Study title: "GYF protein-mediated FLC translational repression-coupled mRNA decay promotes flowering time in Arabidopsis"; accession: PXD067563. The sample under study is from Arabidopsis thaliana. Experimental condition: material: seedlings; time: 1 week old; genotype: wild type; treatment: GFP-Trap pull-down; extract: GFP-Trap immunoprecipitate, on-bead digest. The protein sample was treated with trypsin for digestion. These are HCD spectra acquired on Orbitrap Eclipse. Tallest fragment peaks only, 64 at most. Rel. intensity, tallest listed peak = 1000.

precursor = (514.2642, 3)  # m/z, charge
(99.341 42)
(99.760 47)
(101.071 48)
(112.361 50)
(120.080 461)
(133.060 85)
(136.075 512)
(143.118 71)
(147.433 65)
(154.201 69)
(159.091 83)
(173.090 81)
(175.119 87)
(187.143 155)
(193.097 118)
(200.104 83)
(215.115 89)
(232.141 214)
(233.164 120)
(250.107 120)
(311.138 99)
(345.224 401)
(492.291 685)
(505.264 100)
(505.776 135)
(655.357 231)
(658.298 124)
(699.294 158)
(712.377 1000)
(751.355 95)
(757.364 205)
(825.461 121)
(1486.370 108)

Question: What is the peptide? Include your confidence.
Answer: GTVNNETLGYFIGR
Assignment confidence: 0.99

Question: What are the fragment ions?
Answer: 175.119 y1 | 232.141 y2 | 345.224 y3 | 492.291 y4 | 655.357 y5 | 712.377 y6 | 825.461 y7 | 215.115 y2-NH3 | 699.294 b7-NH3 | 311.138 int. YF | 120.080 imm F | 136.075 imm Y

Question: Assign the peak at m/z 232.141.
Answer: The peak at m/z 232.141 comes from y2, that is, the last 2 residues (GR), charge 1+.

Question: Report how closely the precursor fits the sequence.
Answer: Calculated m/z: 514.2633; error: +1.7 ppm.

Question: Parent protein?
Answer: Glycine--tRNA ligase, mitochondrial 1 (At1g29880, O23627), residues 396 to 409 (shared; other genes: 3).

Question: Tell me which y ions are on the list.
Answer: y1, y2, y3, y4, y5, y6 and y7.